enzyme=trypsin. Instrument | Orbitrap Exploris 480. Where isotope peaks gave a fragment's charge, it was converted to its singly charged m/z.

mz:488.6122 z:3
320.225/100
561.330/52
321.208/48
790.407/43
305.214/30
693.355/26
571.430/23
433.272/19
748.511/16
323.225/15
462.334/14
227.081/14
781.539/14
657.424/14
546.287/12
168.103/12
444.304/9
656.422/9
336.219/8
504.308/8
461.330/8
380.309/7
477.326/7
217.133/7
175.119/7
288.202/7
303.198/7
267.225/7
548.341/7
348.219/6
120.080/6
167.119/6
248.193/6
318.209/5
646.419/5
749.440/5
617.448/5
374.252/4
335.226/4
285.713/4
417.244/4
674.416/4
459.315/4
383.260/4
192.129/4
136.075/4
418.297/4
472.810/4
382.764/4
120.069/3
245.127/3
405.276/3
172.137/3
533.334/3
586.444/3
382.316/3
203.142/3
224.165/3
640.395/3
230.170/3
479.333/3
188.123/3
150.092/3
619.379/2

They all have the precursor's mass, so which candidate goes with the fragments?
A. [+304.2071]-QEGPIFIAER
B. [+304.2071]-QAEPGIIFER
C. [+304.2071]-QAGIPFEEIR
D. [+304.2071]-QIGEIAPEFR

Candidate C, [+304.2071]-QAGIPFEEIR. b and y ions matched: 2 for A, 3 for B, 10 for C and 2 for D.

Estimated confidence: 99%
Peak assignments:
175.119  y1+
288.202  y2+
417.244  y3+
546.287  y4+
693.355  y5+
790.407  y6+
433.272  b1+
504.308  b2+
561.330  b3+
674.416  b4+
405.276  a1+
533.334  a3+
646.419  a4+
120.080  immonium F
305.214  cleaved tag